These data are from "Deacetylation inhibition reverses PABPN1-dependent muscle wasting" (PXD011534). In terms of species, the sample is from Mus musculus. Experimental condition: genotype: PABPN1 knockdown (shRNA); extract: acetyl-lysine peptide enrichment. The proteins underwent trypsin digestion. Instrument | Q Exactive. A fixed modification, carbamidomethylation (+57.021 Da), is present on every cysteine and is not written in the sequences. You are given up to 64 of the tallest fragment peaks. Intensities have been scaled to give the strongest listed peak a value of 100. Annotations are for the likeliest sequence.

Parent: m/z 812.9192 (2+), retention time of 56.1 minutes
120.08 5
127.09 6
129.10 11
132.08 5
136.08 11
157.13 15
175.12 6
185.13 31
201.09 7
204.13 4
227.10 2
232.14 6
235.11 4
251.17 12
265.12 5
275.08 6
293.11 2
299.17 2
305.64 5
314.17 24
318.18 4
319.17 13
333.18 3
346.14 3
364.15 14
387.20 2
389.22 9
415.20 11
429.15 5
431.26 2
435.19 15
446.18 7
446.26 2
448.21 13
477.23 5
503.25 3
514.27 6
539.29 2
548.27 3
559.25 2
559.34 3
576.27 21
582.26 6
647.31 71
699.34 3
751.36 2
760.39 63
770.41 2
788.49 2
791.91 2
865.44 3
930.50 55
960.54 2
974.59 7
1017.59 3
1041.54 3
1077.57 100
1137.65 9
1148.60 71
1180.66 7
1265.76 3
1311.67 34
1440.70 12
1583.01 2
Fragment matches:
ion	m/z
y1	175.12
y2	232.14
y3	319.17
y4	448.21
y5	576.27
y6	647.31
y7	760.39
y8	930.50
y9	1077.57
y9²⁺	539.29
y10	1148.60
y11	1311.67
y12	1440.70
b2	185.13
b3	314.17
b4	477.23
b5	548.27
b7	865.44
y5-NH3	559.25
a2	157.13
AE internal	201.09
YA internal	235.11
EY-CO internal	265.12
EY internal	293.11
FK[+42.0106] internal	318.18
AEY-H2O internal	346.14
AEY internal	364.15
AFK[+42.0106] internal	389.22
FK[+42.0106]L internal	431.26
AEYA internal	435.19
F immonium	120.08
Y immonium	136.08
Peptide call: IAEYAFK[+42.0106]LAQESGR, firm
Formula: C73H113N19O23
Error: -1.1 ppm
Intensity explained: 81%
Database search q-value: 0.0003
Source protein: Isocitrate dehydrogenase [NAD] subunit gamma 1, mitochondrial (Idh3g, P70404)
Position in protein: 200-213
Organism: Mus musculus